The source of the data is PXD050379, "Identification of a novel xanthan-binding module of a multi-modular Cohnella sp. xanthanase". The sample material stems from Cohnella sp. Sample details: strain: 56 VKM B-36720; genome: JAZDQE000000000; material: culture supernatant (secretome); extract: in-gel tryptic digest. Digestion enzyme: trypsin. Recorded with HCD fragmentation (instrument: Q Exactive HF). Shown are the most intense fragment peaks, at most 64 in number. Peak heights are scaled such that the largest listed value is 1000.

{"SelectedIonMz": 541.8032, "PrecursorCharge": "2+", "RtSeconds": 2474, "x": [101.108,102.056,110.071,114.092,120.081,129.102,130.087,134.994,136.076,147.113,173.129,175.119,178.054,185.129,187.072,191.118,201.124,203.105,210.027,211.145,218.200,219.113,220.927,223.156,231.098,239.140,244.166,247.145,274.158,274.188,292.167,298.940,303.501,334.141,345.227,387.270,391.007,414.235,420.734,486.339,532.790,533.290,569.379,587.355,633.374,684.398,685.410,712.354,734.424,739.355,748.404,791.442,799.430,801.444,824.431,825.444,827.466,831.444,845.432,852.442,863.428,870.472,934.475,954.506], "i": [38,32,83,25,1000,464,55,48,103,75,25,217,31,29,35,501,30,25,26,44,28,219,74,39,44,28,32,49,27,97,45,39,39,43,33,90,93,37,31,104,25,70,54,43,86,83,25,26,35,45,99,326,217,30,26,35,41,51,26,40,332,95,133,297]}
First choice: KYGFIEAVR
Reliability: 0.99
PTMs: none
Chemical formula: C51H79N13O13
Monoisotopic mass: 1081.5920 Da
Explained intensity: 37%
Source protein: Pyridoxal 5'-phosphate synthase subunit PdxT (pdxT, A0ABT6TS31)
Residues the ladder does not order: I5-E6
Fragment matches:
101.108  a1+
102.056  immonium E
120.081  immonium F
136.076  immonium Y
175.119  y1+
274.158  b2-H2O+
274.188  y2+
292.167  b2+
345.227  y3+
533.290  parent-NH3++
587.355  y5+
734.424  y6+
791.442  y7+
954.506  y8+
Probable second peptide in the scan: FADDM[+15.9949]VIVR [z=2] - b2+ 219.113, b3+ 334.141, y3+ 387.270, y4+ 486.339, y5+ 633.374, y6+ 748.404, y7+ 863.428, y8+ 934.475